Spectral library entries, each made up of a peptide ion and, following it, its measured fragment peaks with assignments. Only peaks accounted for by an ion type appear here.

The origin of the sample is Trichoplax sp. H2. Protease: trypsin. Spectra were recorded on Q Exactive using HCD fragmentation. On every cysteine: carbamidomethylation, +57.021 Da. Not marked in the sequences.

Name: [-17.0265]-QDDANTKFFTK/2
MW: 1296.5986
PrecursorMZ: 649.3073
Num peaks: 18
120.081 48 immonium F
129.102 86 y1-H2O
130.086 84 y1-NH3
147.113 100 y1
230.149 30 y2-H2O
248.160 63 y2
342.092 52 b3
385.136 7 a4
395.229 42 y3
413.131 18 b4
478.763 18 y8++
524.286 11 y4-H2O
542.297 36 y4
628.217 11 b6
670.396 10 y5
771.434 33 y6
868.452 10 y7-NH3
903.379 10 b8
Match confidence: near certain, 99%

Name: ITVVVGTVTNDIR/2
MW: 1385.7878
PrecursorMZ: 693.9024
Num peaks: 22
129.102 24 internal-VG-CO
157.097 18 internal-VG
171.150 32 internal-VV-CO
175.119 29 y1
187.144 21 a2
197.129 41 b2-H2O
199.144 33 internal-VV
201.123 29 internal-TV
215.138 22 b2
229.119 7 internal-DI
288.204 36 y2
296.196 93 b3-H2O
300.191 10 internal-TVV
314.207 25 b3
385.280 8 a4
413.275 30 b4
618.315 25 y5
717.381 15 y6
818.430 9 y7
875.454 100 y8
974.527 69 y9
1073.589 32 y10
Match confidence: near certain, 99%

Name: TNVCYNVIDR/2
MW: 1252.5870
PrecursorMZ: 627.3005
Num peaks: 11
87.056 4 immonium N
136.076 26 immonium Y
175.119 25 y1
216.098 100 b2
290.146 7 y2
315.167 21 b3
403.230 8 y3
616.341 6 y5
779.401 38 y6
939.430 40 y7
1038.495 18 y8
Match confidence: near certain, 99%